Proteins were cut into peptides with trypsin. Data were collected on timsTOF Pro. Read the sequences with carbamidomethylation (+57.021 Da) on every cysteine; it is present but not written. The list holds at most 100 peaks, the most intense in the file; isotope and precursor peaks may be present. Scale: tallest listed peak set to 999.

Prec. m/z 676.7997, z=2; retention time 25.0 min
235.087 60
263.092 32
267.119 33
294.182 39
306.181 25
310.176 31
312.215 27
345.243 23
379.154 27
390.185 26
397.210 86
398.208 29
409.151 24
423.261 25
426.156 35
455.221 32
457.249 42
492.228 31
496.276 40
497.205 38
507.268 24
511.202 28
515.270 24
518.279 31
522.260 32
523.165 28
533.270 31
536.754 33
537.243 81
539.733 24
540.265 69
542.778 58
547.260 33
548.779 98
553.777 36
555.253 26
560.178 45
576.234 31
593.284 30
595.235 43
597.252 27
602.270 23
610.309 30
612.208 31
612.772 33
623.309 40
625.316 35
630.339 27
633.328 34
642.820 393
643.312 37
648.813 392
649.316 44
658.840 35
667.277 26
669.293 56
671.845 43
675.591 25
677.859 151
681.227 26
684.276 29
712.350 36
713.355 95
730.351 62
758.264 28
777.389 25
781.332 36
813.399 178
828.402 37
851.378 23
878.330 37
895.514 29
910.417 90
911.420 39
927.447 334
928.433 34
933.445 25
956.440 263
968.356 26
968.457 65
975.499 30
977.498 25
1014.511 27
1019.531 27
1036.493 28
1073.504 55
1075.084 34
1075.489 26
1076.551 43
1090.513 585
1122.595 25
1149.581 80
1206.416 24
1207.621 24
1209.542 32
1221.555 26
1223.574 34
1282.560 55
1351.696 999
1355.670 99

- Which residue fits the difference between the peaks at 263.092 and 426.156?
  Taking the difference yields 163.064, in agreement with tyrosine (Y), residue mass 163.063.

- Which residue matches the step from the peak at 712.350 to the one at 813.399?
  Peak-to-peak difference 101.049; matches threonine (T), residue mass 101.048.

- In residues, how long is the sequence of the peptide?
  The peptide is 11 residues long.

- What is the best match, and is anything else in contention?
  MMYNTTDVSYK
Certainty: secure

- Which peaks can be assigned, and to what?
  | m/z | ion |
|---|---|
| 263.092 | b2 |
| 310.176 | y2 |
| 397.210 | y3 |
| 426.156 | b3 |
| 455.221 | y8-H2O 2+ |
| 496.276 | y4 |
| 523.165 | b4-NH3 |
| 536.754 | y9-H2O 2+ |
| 537.243 | y9-NH3 2+ |
| 593.284 | y5-H2O |
| 602.270 | y10-H2O 2+ |
| 712.350 | y6 |
| 813.399 | y7 |
| 910.417 | y8-NH3 |
| 911.420 | y8-NH3 M+1 |
| 927.447 | y8 |
| 1073.504 | y9-NH3 |
| 1090.513 | y9 |
| 1221.555 | y10 |

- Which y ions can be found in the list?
  y2, y3, y4, y6, y7, y8, y9 and y10.

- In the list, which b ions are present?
  b2 and b3.

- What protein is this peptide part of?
  MFS transporter (BKM63_08025, A0A1J7CMN7), residues 325 to 335; it is shared, with other genes numbering 1.